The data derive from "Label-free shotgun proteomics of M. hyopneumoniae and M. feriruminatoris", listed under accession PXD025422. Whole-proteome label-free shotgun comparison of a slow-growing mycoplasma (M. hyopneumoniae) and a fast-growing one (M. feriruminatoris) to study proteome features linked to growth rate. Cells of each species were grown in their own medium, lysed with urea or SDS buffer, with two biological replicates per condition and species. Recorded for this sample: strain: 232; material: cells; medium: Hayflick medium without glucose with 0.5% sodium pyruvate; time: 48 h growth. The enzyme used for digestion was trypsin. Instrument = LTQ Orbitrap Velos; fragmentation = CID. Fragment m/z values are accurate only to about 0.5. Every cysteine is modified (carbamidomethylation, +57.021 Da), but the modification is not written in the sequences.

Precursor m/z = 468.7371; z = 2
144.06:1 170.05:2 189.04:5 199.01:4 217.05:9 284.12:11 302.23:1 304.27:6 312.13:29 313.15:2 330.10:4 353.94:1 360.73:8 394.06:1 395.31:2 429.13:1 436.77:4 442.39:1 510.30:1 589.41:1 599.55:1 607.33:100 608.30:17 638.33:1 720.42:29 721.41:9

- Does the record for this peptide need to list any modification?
  No, none.

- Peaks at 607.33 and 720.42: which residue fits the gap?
  For a gap of 113.09, the match is leucine or isoleucine (L/I), with residue mass 113.08.

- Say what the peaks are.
  y5 = 607.33, y5 2+ = 304.27, y6 +L = 720.42, y6 2+ = 360.73, b2 +DT = 217.05, b3 +L = 330.10, b2-H2O = 199.01, b3-H2O = 312.13, a2 = 189.04, y5 isotope = 608.30, y6 isotope = 721.41

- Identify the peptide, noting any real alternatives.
  DTLPDTFK (prob. 99%)

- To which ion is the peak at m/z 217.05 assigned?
  That peak, m/z 217.05, is b2: the first 2 residues (DT), charge 1+.

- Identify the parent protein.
  L-ribulose-5-phosphate 3-epimerase (sgaU, Q600L5, Mesomycoplasma hyopneumoniae), residues 230 to 237.

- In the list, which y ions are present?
  y5 and y6.